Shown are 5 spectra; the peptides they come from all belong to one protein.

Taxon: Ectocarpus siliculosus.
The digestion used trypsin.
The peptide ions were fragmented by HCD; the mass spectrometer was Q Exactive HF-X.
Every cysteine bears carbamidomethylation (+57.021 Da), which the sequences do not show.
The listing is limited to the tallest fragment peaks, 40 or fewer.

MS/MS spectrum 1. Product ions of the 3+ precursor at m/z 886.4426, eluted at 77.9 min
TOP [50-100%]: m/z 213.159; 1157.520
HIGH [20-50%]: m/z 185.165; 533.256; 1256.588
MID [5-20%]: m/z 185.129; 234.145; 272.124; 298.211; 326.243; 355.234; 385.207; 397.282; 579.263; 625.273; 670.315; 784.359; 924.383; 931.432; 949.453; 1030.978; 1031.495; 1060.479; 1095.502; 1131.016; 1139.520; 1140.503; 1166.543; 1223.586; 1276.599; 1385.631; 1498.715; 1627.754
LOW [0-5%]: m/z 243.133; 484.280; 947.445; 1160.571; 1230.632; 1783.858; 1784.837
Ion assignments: IA internal = 185.129; a2 = 185.165; b2 = 213.159; y2 = 234.145; EL internal = 243.133; AAE internal = 272.124; LIA internal = 298.211; b3 = 326.243; IAAE internal = 385.207; b4 = 397.282; y5 = 533.256; y10++ = 579.263; PEFNH internal = 625.273; y6 = 670.315; y7 = 784.359; y8 = 931.432; y17++ = 949.453; y18++ = 1030.978; y19++ = 1095.502; y20++ = 1131.016; y10-H2O = 1139.520; y10-NH3 = 1140.503; y10 = 1157.520; y21++ = 1166.543; y11 = 1256.588; y12 = 1385.631; y13 = 1498.715; y14 = 1627.754; y16 = 1783.858
Top candidate: VLIAAEYNGVELEVPEFNHPSDSK 0.99

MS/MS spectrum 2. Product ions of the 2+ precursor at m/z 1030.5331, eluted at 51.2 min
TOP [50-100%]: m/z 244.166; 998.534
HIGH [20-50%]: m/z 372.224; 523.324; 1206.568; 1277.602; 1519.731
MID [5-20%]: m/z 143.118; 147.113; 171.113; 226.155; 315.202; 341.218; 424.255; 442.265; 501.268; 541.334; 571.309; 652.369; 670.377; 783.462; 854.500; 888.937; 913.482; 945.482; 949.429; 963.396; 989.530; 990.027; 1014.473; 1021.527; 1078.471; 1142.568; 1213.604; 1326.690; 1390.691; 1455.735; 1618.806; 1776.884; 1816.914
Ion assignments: a2 = 143.118; y1 = 147.113; b2 = 171.113; y2-H2O = 226.155; y2 = 244.166; y3 = 315.202; b4 = 341.218; y4 = 372.224; b5-H2O = 424.255; b5 = 442.265; y5 = 501.268; b6-H2O = 523.324; b6 = 541.334; b7-H2O = 652.369; b7 = 670.377; b8 = 783.462; b9 = 854.500; y17++ = 888.937; y18-CH4SO++ = 913.482; y18++ = 945.482; y9 = 949.429; precursor-CH4SO++ = 998.534; y10-CH4SO = 1014.473; precursor-H2O++ = 1021.527; y10 = 1078.471; y11-CH4SO = 1142.568; y11 = 1206.568; y12-CH4SO = 1213.604; y12 = 1277.602; y13-CH4SO = 1326.690; y13 = 1390.691; y14-CH4SO = 1455.735; y14 = 1519.731; y15 = 1618.806; y17 = 1776.884; b18 = 1816.914
Top candidate: AVIGTVELAKEEM[Oxidation]TAEGAPK 0.99

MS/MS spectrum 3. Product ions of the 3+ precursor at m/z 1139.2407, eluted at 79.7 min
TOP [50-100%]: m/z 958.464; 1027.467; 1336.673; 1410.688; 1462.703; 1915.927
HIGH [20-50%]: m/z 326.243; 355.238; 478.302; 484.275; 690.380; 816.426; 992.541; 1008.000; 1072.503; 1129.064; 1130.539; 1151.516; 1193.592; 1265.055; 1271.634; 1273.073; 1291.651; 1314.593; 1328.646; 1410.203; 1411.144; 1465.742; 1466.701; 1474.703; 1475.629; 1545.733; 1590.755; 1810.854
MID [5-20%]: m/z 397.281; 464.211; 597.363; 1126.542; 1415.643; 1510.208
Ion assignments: b3 = 326.243; b4 = 397.281; y4 = 478.302; b6 = 597.363; y6 = 690.380; y17++ = 958.464; y9 = 992.541; y18++ = 1008.000; y19++ = 1072.503; y20++ = 1129.064; y21++ = 1193.592; y23++ = 1271.634; y12 = 1291.651; y24++ = 1328.646; y25++ = 1410.203; y13-H2O = 1410.688; y26++ = 1474.703; y27++ = 1510.208; y28++ = 1545.733; b29-H2O++ = 1590.755; y17 = 1915.927
Top candidate: VLIAAEYNGVELEVPEFNHPSDSKSPDFLAK 0.99
Probably mixed in: IPSAVGYQPTLATDMGMLQER, 2+, precursor 1139.56. Ions: b8 = 816.426; y10 = 1151.516; y13 = 1462.703; y16 = 1810.854

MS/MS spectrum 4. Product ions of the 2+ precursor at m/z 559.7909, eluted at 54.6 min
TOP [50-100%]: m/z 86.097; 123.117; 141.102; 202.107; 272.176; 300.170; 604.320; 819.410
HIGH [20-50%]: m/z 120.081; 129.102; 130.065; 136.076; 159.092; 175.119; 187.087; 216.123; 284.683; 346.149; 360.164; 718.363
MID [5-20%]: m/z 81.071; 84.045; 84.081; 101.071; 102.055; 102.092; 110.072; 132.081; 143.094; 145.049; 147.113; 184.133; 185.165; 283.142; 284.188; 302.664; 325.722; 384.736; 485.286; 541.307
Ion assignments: imm. L/I = 86.097; imm. F = 120.081; imm. W = 159.092; y1 = 175.119; a2 = 272.176; NPA internal = 283.142; b2 = 300.170; y5++ = 302.664; y5 = 604.320; y6 = 718.363; y7 = 819.410
Top candidate: LWTNPANFR 0.99

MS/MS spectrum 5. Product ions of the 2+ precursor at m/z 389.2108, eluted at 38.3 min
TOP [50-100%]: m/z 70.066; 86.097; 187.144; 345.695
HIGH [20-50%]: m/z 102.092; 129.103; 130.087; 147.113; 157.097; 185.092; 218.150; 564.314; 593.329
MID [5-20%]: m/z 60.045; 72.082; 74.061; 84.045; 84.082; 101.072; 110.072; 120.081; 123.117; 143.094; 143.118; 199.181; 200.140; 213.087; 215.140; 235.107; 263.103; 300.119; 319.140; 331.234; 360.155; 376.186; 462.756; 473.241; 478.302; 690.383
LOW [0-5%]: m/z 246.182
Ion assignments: a1 = 60.045; imm. P = 70.066; imm. K-NH3 = 84.082; imm. L/I = 86.097; imm. F = 120.081; y1-H2O = 129.103; y1-NH3 = 130.087; y1 = 147.113; a2 = 157.097; b2 = 185.092; y2-H2O = 200.140; PD internal = 213.087; y2 = 218.150; DF-CO internal = 235.107; DF internal = 263.103; b3 = 300.119; y3 = 331.234; y6++ = 345.695; PDF internal = 360.155; DFL internal = 376.186; PDFL internal = 473.241; y4 = 478.302; y5 = 593.329; y6 = 690.383
Top candidate: SPDFLAK 0.99

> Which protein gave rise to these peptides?
Eukaryotic elongation factor-1 B gamma (EEF1Bgamma, D7G6C4).

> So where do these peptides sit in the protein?
LWTNPANFR (5-13), VLIAAEYNGVELEVPEFNHPSDSK (17-40), VLIAAEYNGVELEVPEFNHPSDSKSPDFLAK (17-47), SPDFLAK (41-47), AVIGTVELAKEEMTAEGAPK (200-219).

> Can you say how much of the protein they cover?
Of 420 residues, they cover 60 (14%).